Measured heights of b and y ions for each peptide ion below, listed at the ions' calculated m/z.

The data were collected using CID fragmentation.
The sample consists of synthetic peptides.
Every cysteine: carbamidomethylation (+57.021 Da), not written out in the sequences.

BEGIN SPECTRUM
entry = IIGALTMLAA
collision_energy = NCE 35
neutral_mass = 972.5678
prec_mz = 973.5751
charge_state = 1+
M/Z         Height [%]  assignment
===================================
506.2643    3           y5
569.3657    9           b6
619.3484    1           y6
690.3855    1           y7
700.4062    45          b7
747.4069    5           y8
813.4903    65          b8
860.4910    3           y9
884.5274    100         b9
END SPECTRUM

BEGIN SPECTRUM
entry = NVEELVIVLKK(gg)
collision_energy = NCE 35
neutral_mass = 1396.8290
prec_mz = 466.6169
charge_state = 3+
M/Z         Height [%]  assignment
===================================
214.1186    24          b2
251.6710    2           y3 2+
261.1557    7           y1
301.2052    11          y4 2+
343.1612    4           b3
357.7473    29          y5 2+
389.2507    16          y2
407.2815    4           y6 2+
472.2038    2           b4
502.3347    33          y3
528.3448    7           y8 2+
569.3475    4           b10 2+
585.2878    16          b5
592.8661    100         y9 2+
601.4032    36          y4
642.4003    35          y10 2+
684.3563    23          b6
714.4872    21          y5
797.4404    10          b7
813.5557    3           y6
896.5088    2           b8
926.6397    1           y7
END SPECTRUM

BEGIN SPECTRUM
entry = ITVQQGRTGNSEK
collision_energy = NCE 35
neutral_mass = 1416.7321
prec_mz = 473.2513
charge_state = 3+
M/Z         Height [%]  assignment
===================================
215.1390    8           b2
424.7147    3           y8 2+
442.2660    2           b4
488.7440    6           y9 2+
552.7733    11          y10 2+
602.3074    100         y11 2+
627.3461    1           b6
652.8313    40          y12 2+
END SPECTRUM

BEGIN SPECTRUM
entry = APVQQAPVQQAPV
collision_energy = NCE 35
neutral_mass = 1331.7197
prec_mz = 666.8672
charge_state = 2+
M/Z         Height [%]  assignment
===================================
215.1390    29          y2
268.1656    4           b3
286.1761    4           y3
396.2242    2           b4
414.2347    2           y4
524.2827    18          b5
542.2933    8           y5
595.3198    23          b6
738.4145    22          y7
791.4410    10          b8
809.4516    5           y8
919.4996    6           b9
937.5101    1           y9
1047.5582   11          b10
1065.5687   14          y10
1118.5953   100         b11
END SPECTRUM

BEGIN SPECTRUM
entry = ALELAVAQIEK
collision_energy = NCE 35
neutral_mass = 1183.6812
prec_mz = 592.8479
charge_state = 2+
M/Z         Height [%]  assignment
===================================
185.1284    5           b2
276.1554    13          y2
294.6712    1           y5 2+
314.1711    21          b3
344.2054    1           y6 2+
379.7240    2           y7 2+
389.2395    27          y3
427.2551    18          b4
436.2660    4           y8 2+
498.2922    45          b5
500.7873    10          y9 2+
517.2980    51          y4
557.3293    10          y10 2+
588.3351    5           y5
597.3607    6           b6
668.3978    32          b7
687.4036    93          y6
758.4407    100         y7
796.4564    31          b8
871.5247    37          y8
909.5404    18          b9
1000.5673   5           y9
1038.5830   36          b10
END SPECTRUM

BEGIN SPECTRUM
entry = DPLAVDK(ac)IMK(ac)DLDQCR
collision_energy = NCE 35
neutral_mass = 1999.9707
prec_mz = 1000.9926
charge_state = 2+
M/Z         Height [%]  assignment
===================================
326.1711    5           b3
335.1496    17          y2
397.2082    10          b4
463.2082    36          y3
496.2766    14          b5
513.2704    4           b9 2+
578.2351    59          y4
610.7917    2           y9 2+
611.3035    10          b6
691.3192    20          y5
695.8445    3           y10 2+
712.3787    5           b12 2+
753.3580    2           y11 2+
781.4091    44          b7
806.3461    100         y6
838.4108    8           y13 2+
894.4931    77          b8
913.9368    9           b15 2+
943.4791    13          y15 2+
976.4517    66          y7
1025.5336   45          b9
1107.4922   98          y8
1195.6392   81          b10
1220.5762   33          y9
1310.6660   27          b11
1390.6818   17          y10
1423.7501   45          b12
1505.7086   29          y11
1538.7771   18          b13
1604.7771   11          y12
1666.8357   26          b14
1826.8663   9           b15
END SPECTRUM

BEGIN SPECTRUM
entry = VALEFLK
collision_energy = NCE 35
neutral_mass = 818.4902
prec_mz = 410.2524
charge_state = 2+
M/Z         Height [%]  assignment
===================================
147.1128    2           y1
171.1128    26          b2
284.1969    3           b3
325.1996    5           y5 2+
536.3079    11          y4
649.3920    100         y5
673.3920    4           b6
720.4291    19          y6
END SPECTRUM

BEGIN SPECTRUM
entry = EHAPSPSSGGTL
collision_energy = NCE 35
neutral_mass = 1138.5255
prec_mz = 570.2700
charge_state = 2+
M/Z         Height [%]  assignment
===================================
233.1496    7           y2
267.1088    7           b2
290.1711    3           y3
338.1459    13          b3
347.1925    1           y4
425.6881    1           b9 2+
434.2245    10          y5
435.1987    4           b4
454.1989    3           b10 2+
504.7227    100         b11 2+
505.7487    27          y11 2+
521.2566    3           y6
522.2307    40          b5
618.3093    45          y7
619.2834    11          b6
705.3414    1           y8
706.3155    13          b7
793.3475    7           b8
802.3941    7           y9
850.3690    8           b9
873.4312    4           y10
907.3904    14          b10
1008.4381   9           b11
END SPECTRUM

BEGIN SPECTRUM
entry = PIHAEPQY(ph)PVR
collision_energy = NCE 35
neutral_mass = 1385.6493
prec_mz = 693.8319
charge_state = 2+
M/Z         Height [%]  assignment
===================================
348.2030    11          b3
371.2401    8           y3
371.6678    2           y5 2+
419.2401    11          b4
420.1942    4           y6 2+
520.2341    6           y8 2+
548.2827    53          b5
557.2419    3           b9 2+
588.7635    74          y9 2+
614.2698    4           y4
645.3355    33          b6
773.3940    2           b7
839.3811    100         y6
968.4237    5           y7
1016.4237   7           b8
1039.4608   31          y8
1113.4764   1           b9
1176.5198   5           y9
1212.5449   4           b10
END SPECTRUM

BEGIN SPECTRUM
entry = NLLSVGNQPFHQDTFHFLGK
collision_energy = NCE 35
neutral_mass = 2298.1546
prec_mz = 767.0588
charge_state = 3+
M/Z         Height [%]  assignment
===================================
228.1343    2           b2
341.2183    8           b3
428.2504    2           b4
464.2867    1           y4
527.3188    1           b5
737.3673    14          y12 2+
826.4418    2           b8
849.4617    1           y7
858.4181    9           y14 2+
886.9288    62          y15 2+
918.4448    1           b16 2+
936.4630    30          y16 2+
979.9790    100         y17 2+
1036.5210   79          y18 2+
1048.5210   1           b18 2+
END SPECTRUM

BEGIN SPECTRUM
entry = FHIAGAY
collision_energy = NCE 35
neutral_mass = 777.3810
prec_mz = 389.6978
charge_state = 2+
M/Z         Height [%]  assignment
===================================
182.0812    56          y1
253.1183    4           y2
285.1346    4           b2
299.1608    2           b6 2+
310.1397    4           y3
381.1768    10          y4
398.2187    6           b3
469.2558    7           b4
494.2609    4           y5
526.2772    6           b5
597.3143    100         b6
END SPECTRUM

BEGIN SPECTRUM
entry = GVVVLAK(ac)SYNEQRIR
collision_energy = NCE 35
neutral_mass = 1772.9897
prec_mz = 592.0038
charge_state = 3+
M/Z         Height [%]  assignment
===================================
256.1656    15          b3
351.2063    1           y5 2+
355.2340    11          b4
408.2278    8           y6 2+
468.3181    18          b5
489.7594    11          y7 2+
533.2755    22          y8 2+
539.3552    9           b6
618.3282    30          y9 2+
653.8467    72          y10 2+
701.4053    3           y5
709.4607    10          b7
710.3888    100         y11 2+
743.9042    3           b13 2+
759.9230    99          y12 2+
796.4927    4           b8
800.4463    3           b14 2+
809.4572    95          y13 2+
959.5560    1           b9
END SPECTRUM

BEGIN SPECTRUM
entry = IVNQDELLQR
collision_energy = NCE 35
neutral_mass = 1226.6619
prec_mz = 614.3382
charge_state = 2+
M/Z         Height [%]  assignment
===================================
175.1190    4           y1
213.1598    13          b2
303.1775    22          y2
327.2027    10          b3
329.6978    2           y5 2+
387.2112    2           y6 2+
416.2616    35          y3
451.2405    6           y7 2+
455.2613    11          b4
508.2620    100         y8 2+
529.3456    43          y4
557.7962    33          y9 2+
570.2882    34          b5
658.3882    24          y5
699.3308    9           b6
773.4152    52          y6
812.4149    17          b7
901.4738    22          y7
925.4989    15          b8
1015.5167   87          y8
1053.5575   17          b9
1114.5851   4           y9
END SPECTRUM

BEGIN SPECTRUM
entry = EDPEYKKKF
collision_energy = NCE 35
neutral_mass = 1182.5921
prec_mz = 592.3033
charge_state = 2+
M/Z         Height [%]  assignment
===================================
294.1812    2           y2
422.2762    1           y3
470.2686    100         y7 2+
471.1722    1           b4
509.7638    12          b8 2+
527.7820    5           y8 2+
550.3712    2           y4
713.4344    4           y5
890.4254    2           b7
939.5298    2           y7
END SPECTRUM